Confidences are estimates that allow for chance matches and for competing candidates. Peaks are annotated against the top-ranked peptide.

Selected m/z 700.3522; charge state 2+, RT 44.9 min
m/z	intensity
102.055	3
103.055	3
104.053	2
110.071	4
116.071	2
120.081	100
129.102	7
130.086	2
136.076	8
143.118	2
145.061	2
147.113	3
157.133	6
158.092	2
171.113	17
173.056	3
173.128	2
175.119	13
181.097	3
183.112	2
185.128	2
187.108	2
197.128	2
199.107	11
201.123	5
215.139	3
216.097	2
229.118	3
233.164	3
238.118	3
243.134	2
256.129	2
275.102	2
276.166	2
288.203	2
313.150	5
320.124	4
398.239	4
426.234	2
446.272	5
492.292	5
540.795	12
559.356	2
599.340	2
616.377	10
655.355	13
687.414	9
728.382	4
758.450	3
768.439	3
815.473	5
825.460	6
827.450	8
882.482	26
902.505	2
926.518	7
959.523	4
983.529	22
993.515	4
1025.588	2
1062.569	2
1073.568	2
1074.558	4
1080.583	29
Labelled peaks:
mz,ion
120.08,F immonium
136.08,Y immonium
143.12,GI-CO internal
145.06,a2
158.09,y1-NH3
171.11,GI internal
173.06,b2
175.12,y1
181.10,PT-H2O internal
199.11,PT internal
216.10,TGG internal
238.12,PTG-H2O internal
256.13,PTG internal
288.20,y2
313.15,PTGG internal
320.12,b3
426.23,PTGGI internal
492.29,y4
540.80,y10²⁺
655.36,y5
768.44,y6
825.46,y7
882.48,y8
983.53,y9
1062.57,y10-H2O
1080.58,y10
Shortlist: {"DGFPTGGIYGFLR": "99%"}
Modified residues: none
Formula: C66H94N16O18
Calculated mass: 1398.6932 Da
Precursor mass error: -2.4 ppm
Share of listed intensity explained: 68%
Cleavages seen: 10 of 12

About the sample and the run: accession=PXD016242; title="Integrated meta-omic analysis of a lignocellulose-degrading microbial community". Cells separated from substrate by centrifugation, bead-beating lysis, SDS-PAGE with each lane cut into 16 slices, in-gel trypsin digestion, C18 desalting; nanoLC-MS/MS on Q Exactive, 90 min gradient, data-dependent top-10, label-free quantification. Conditions of this sample: organism: SEM1b microbial consortium (Ruminiclostridium thermocellum, Coprothermobacter proteolyticus, Methanothermobacter thermautotrophicus and others); material: cells from culture; medium: spruce cellulose medium; time: 18 h. Cleavage enzyme: trypsin. For these measurements the instrument was Q Exactive and fragmentation was done by HCD.